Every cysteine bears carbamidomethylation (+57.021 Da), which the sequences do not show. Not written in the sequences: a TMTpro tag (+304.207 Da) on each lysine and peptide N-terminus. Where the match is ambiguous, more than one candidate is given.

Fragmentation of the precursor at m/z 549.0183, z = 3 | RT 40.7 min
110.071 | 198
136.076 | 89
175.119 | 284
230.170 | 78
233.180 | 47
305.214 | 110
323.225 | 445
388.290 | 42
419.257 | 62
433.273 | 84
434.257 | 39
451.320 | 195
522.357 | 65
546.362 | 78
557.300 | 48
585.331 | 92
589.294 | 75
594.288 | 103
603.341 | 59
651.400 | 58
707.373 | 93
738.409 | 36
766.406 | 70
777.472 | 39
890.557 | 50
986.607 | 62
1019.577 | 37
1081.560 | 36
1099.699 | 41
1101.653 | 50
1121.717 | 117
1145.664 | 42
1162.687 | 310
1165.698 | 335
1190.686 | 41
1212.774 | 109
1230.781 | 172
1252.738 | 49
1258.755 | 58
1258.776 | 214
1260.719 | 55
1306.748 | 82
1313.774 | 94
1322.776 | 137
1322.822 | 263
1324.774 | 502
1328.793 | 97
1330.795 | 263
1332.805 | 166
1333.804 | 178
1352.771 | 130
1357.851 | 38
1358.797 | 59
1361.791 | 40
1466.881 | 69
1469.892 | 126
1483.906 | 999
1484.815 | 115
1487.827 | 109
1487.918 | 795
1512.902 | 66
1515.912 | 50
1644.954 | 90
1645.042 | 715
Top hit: QLLHEKIR 0.90
Elemental formula: C62[13C]14H131N17[15N]4O18
Mass error: -0.1 ppm
Explained intensity: 18%
Backbone bonds with an ion: 5 of 7
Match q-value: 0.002
Precursor neutral mass: 1644.033 Da
Order not shown by the fragments: H4-K6
Fragment assignments: [(110.071, "Imm-H"), (175.119, "y1"), (305.214, "whole tag"), (433.273, "b1"), (546.362, "b2"), (986.607, "y5"), (1099.699, "y6"), (1212.774, "y7"), (1357.851, "b6"), (1645.042, "precursor")]

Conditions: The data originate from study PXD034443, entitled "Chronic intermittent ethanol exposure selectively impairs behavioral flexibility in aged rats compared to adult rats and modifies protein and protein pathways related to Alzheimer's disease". Material from Rattus norvegicus was analysed. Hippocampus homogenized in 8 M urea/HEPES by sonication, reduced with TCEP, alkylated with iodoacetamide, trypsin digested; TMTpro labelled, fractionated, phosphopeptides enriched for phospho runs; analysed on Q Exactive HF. Conditions of this sample: material: hippocampus; time: aged (70 weeks old at start); tmt mix: ethanol gavage and water gavage rats; fraction: 2. Proteins were subjected to digestion with trypsin. Recorded on Q Exactive HF.